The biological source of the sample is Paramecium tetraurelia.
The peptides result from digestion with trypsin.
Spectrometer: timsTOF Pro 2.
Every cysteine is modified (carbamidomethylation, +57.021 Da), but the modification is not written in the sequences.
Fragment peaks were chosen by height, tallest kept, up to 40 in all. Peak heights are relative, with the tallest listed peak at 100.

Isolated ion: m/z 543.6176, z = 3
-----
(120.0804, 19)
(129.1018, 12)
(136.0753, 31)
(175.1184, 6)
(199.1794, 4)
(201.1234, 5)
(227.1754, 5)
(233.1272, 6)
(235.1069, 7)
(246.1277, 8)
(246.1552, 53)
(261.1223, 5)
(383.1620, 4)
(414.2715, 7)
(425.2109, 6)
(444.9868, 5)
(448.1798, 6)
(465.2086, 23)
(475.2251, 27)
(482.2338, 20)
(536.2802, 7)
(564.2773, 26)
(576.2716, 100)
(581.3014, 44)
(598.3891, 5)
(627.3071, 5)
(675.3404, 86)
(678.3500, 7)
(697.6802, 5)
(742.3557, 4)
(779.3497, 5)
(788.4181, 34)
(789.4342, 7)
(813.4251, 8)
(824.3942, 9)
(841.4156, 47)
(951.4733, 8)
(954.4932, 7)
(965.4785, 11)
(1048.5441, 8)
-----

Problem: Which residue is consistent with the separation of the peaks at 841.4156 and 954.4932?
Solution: The two peaks differ by 113.0776; this matches leucine or isoleucine (L/I), residue mass 113.0841.

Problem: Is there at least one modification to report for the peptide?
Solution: The answer is no.

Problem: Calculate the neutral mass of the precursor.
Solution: In daltons, 1627.831, from (m/z − 1.00728) × 3.

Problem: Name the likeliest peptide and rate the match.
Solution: VGPNNVPYIVTNDAR (very strong)

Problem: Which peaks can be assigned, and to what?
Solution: 175.1184 -> y1 | 246.1552 -> y2 | 475.2251 -> y4 | 576.2716 -> y5 | 675.3404 -> y6 | 788.4181 -> y7 | 1048.5441 -> y9 | 482.2338 -> b5 | 581.3014 -> b6 | 678.3500 -> b7 | 841.4156 -> b8 | 954.4932 -> b9 | 465.2086 -> b5-NH3 | 564.2773 -> b6-NH3 | 824.3942 -> b8-NH3 | 129.1018 -> a2 | 813.4251 -> a8 | 201.1234 -> internal VT | 233.1272 -> internal PY-CO | 261.1223 -> internal PY | 425.2109 -> internal PNNV | 136.0753 -> immonium Y

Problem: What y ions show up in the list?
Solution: y1, y2, y4, y5, y6, y7 and y9.

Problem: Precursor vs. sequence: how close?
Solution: That is an error of -0.5 ppm, since the calculated m/z is 543.6179.

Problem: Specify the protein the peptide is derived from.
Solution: 40S ribosomal protein S4 (GSPATT00027576001, A0BDD1), residues 160 to 174; number of other genes with the same peptide: 2.